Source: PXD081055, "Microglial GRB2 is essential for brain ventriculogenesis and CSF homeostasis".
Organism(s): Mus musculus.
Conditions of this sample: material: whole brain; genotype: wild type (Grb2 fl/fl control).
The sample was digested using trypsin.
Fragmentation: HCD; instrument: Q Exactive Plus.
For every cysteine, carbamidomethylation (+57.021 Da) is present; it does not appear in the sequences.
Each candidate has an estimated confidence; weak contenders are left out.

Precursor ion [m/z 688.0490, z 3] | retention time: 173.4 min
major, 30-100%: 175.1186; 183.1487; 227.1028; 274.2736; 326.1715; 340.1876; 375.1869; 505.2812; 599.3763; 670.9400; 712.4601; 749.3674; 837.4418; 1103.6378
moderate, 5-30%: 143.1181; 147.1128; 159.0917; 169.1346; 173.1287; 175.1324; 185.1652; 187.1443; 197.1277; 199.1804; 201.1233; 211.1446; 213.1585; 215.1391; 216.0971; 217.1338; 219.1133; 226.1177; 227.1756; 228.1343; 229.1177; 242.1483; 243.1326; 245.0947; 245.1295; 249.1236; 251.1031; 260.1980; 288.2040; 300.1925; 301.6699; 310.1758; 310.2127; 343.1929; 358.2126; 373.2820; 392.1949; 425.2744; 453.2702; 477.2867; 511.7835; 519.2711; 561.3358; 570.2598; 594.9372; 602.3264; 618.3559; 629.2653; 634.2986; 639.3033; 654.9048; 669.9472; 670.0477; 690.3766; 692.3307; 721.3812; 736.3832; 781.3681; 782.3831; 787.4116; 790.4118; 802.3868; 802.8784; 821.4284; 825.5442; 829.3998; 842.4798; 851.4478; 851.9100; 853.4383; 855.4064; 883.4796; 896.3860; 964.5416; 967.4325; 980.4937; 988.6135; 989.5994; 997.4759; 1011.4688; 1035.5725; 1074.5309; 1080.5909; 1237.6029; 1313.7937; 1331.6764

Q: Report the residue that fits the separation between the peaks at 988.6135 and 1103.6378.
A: The step is 115.0243; aspartate (D) has residue mass 115.0269 and matches it.

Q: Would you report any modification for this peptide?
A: Yes. The peptide carries the following: oxidation on M6.

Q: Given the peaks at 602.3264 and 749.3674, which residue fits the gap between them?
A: A residue mass of 147.0354, that of methionine (M) with oxidation, matches the observed gap of 147.0410.

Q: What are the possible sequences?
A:
* FPFIPM[Oxidation]PLDYILPELLK [secure, 99%]

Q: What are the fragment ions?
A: 147.11 y1+, 187.14 y3++, 217.13 a2+, 245.13 b2+, 260.20 y2+, 300.19 y5++, 326.17 internal-PLD, 340.19 internal-LPE, 358.21 internal-PFI, 373.28 y3+, 392.19 b3+, 453.27 internal-ILPE, 477.29 a4+, 505.28 b4+, 570.26 internal-PM[Oxidation]PLD, 599.38 y5+, 602.33 b5+, 712.46 y6+, 749.37 b6+, 825.54 y7+, 988.61 y8+, 1074.53 b9+, 1103.64 y9+, 1237.60 b10+